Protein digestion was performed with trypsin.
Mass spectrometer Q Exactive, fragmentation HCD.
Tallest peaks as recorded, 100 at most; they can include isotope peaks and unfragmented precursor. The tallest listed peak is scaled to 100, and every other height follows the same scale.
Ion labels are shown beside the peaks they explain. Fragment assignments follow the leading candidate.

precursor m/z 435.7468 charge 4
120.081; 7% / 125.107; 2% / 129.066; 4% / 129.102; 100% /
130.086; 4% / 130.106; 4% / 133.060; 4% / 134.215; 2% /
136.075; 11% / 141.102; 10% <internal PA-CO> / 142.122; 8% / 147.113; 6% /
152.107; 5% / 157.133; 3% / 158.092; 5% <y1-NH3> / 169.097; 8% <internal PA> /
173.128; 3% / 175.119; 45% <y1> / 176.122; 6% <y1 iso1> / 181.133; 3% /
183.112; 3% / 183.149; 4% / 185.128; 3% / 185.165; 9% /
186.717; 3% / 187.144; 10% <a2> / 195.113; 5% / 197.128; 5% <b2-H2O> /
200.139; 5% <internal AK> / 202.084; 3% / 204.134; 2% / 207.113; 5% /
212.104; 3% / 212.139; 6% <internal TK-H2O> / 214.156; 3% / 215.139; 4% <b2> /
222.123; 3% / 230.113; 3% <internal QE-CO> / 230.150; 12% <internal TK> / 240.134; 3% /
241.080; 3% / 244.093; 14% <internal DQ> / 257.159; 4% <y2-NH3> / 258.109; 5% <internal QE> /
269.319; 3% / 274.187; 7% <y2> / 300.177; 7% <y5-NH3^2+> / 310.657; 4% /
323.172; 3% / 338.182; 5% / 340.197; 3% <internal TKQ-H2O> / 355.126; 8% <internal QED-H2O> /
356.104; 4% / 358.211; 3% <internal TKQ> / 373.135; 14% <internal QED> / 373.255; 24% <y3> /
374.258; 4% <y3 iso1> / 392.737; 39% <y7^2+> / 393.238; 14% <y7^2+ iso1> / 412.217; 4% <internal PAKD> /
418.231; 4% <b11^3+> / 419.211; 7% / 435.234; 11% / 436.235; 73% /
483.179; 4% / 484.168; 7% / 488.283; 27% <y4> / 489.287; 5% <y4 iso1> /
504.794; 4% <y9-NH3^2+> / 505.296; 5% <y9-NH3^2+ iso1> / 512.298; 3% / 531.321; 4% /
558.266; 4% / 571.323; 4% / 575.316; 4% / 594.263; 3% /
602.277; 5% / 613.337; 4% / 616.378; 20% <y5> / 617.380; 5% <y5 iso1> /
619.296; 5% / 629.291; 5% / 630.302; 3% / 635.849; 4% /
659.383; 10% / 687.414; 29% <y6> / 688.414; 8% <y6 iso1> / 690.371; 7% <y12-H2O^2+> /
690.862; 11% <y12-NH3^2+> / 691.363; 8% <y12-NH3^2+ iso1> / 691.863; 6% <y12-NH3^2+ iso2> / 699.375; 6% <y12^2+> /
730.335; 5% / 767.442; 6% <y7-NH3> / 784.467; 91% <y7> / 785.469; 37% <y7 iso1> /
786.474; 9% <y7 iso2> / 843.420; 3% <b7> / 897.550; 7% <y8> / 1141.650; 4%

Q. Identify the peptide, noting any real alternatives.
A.
* LTKQEDQLPAKDVVR | 99%